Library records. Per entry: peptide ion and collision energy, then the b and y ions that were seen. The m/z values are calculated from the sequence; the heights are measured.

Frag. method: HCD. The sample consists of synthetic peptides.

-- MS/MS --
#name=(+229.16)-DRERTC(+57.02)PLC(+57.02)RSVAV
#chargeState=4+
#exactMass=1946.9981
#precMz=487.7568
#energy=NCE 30
# m/z intensità assegnazione
118.086 33.9 y1
189.123 21.0 y2
251.153 4.8 b2(2+)
262.819 1.6 b4(3+)
296.501 1.6 b5(3+)
345.197 12.9 b1
349.845 16.1 b6(3+)
382.196 9.7 b7(3+)
419.891 19.4 b8(3+)
444.248 3.2 b5(2+)
451.250 3.2 y8(2+)
473.234 6.5 b9(3+)
525.268 8.1 b10(3+)
531.325 3.2 y5
535.277 17.7 y13(3+)
554.279 12.9 b11(3+)
587.301 51.6 b12(3+)
610.980 100.0 b13(3+)
659.840 1.6 y11(2+)
691.356 16.1 y6
724.361 4.8 y12(2+)
901.492 4.8 y8

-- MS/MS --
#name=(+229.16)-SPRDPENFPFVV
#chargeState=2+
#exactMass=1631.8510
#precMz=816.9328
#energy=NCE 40
# m/z intensità assegnazione
217.155 11.0 y2
317.202 24.0 b1
456.243 21.0 b6(2+)
461.276 7.0 y4
513.264 81.0 b7(2+)
570.356 11.0 b3
586.799 73.0 b8(2+)
635.325 100.0 b9(2+)
685.383 44.0 b4
708.859 43.0 b10(2+)
758.393 4.0 b11(2+)
911.478 11.0 b6
1025.521 35.0 b7
1172.590 20.0 b8
1316.663 6.0 y11
1416.711 4.0 b10

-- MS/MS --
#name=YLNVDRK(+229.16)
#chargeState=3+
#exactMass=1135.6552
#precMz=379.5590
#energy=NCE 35
# m/z intensità assegnazione
266.692 47.0 y2(2+)
277.155 3.0 b2
324.206 7.0 y3(2+)
373.740 12.0 y4(2+)
376.276 74.0 y1
430.761 100.0 y5(2+)
487.303 86.0 y6(2+)

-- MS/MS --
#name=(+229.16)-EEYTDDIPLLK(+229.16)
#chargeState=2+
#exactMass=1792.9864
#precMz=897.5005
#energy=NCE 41
# m/z intensità assegnazione
359.213 40.0 b1
376.276 61.0 y1
488.255 50.0 b2
489.360 35.0 y2
602.444 7.0 y3
651.319 19.0 b3
699.497 70.0 y4
752.366 8.0 b4
812.581 13.0 y5
867.393 22.0 b5
927.608 3.0 y6
982.420 100.0 b6
1042.635 1.0 y7
1095.504 15.0 b7
1143.682 2.0 y8
1192.557 3.0 b8
1305.641 2.0 b9

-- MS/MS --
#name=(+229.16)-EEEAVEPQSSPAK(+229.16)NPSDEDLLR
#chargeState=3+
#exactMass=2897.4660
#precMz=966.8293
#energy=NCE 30
# m/z intensità assegnazione
175.119 28.6 y1
401.287 57.1 y3
617.298 14.3 b3
645.357 42.8 y5
688.335 28.6 b4
787.404 28.6 b5
792.433 42.8 y12(2+)
916.446 100.0 b6
920.988 14.3 b13(2+)
944.468 28.6 y8
978.010 28.6 b14(2+)
992.021 85.7 y16(2+)
1056.542 14.3 y17(2+)
1058.511 14.3 y9
1127.566 42.8 b17(2+)
1141.595 14.3 y19(2+)
1249.600 42.8 b19(2+)
1362.684 14.3 b21(2+)

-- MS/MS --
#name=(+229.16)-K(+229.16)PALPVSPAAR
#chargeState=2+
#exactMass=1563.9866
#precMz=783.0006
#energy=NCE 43
# m/z intensità assegnazione
175.119 72.0 y1
246.156 7.0 y2
317.193 1.0 y3
414.246 35.0 y4
483.331 13.0 b5(2+)
501.278 16.0 y5
532.865 20.0 b6(2+)
576.381 15.0 b7(2+)
587.428 100.0 b1
600.346 2.0 y6
684.481 13.0 b2
697.399 38.0 y7
755.518 27.0 b3
810.483 7.0 y8
868.602 26.0 b4
881.520 4.0 y9
965.655 2.0 b5
978.573 88.0 y10
1064.723 4.0 b6
1151.755 3.0 b7
1390.882 8.0 b10

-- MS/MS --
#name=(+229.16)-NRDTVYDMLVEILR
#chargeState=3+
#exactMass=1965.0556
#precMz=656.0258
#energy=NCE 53
# m/z intensità assegnazione
175.119 71.0 y1
250.661 8.0 b2(2+)
288.203 11.0 y2
308.174 32.0 b3(2+)
344.213 16.0 b1
358.698 9.0 b4(2+)
401.287 18.0 y3
408.232 5.0 b5(2+)
489.764 6.0 b6(2+)
500.314 4.0 b2
530.330 10.0 y4
547.277 100.0 b7(2+)
612.798 9.0 b8(2+)
615.341 5.0 b3
629.398 9.0 y5
669.340 2.0 b9(2+)
742.482 5.0 y6
815.457 3.0 b5
873.523 6.0 y7
988.550 2.0 y8
1093.548 15.0 b7
1151.613 3.0 y9
1224.588 2.0 b8

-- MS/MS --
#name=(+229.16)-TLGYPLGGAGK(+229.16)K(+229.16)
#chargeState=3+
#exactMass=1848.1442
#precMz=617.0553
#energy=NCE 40
# m/z intensità assegnazione
331.218 60.0 b1
367.270 3.0 y2(2+)
376.276 33.0 y1
395.781 9.0 y3(2+)
431.300 7.0 y4(2+)
444.302 30.0 b2
459.810 13.0 y5(2+)
488.321 31.0 y6(2+)
501.323 93.0 b3
544.863 12.0 y7(2+)
593.390 100.0 y8(2+)
664.387 86.0 b4
674.921 12.0 y9(2+)
703.432 18.0 y10(2+)
737.445 4.0 b11(2+)
759.974 11.0 y11(2+)
790.555 14.0 y3
861.592 6.0 y4
874.524 12.0 b6
918.614 10.0 y5
975.635 36.0 y6
988.567 5.0 b8
1059.604 5.0 b9
1088.719 13.0 y7
1116.625 2.0 b10
1185.772 39.0 y8
1348.835 2.0 y9
1405.857 2.0 y10
1518.941 3.0 y11